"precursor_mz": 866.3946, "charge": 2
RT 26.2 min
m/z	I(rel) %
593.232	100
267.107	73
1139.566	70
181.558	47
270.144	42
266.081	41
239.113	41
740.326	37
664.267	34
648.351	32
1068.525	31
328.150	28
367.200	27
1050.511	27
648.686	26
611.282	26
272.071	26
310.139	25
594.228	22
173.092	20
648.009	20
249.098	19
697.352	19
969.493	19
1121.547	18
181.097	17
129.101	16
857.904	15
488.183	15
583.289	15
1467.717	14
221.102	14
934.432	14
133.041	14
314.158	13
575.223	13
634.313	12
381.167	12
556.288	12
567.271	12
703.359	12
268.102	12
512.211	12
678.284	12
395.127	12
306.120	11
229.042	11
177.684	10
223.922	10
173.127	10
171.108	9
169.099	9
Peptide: HEGSTVEKTVAPTEC(+57.02)S 0.99
Formula: C70H114N20O29S
Theoretical neutral mass: 1730.7781 Da
Share of listed intensity explained: 58%
Bond coverage: 8 of 15
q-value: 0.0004
Measured neutral mass: 1730.775 Da
Order taken from the database: H1-E2, G3-T5, K8-V10, P12-T13, C15-S16
Peak assignments:
mz,ion
169.099,AP internal
239.113,a2
249.098,b2-H2O
266.081,y2
267.107,b2
270.144,APT internal
306.120,b3-H2O
310.139,PTE-H2O internal
328.150,PTE internal
395.127,y3
488.183,PTEC(+57.02) internal
512.211,b5
575.223,y5-H2O
583.289,a6
593.232,y5
611.282,b6
664.267,y6
740.326,b7
1050.511,b10-H2O
1068.525,b10
1121.547,b11-H2O
1139.566,b11

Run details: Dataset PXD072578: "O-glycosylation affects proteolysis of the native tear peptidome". In terms of species, the sample is from Homo sapiens. Endogenous (native) tear fluid peptides were profiled to characterise circulating O-glycopeptides and how O-glycan proximity affects proteolytic cleavage. Tear fluid from two individual donors and one pooled sample was analysed label-free without enzymatic digestion. The sample: material: tear fluid; extract: endogenous peptides (10 kDa filtrate). The peptides under study were measured in the absence of a protease digestion step. Mass spectrometer: Orbitrap Eclipse. Fragmentation method: HCD.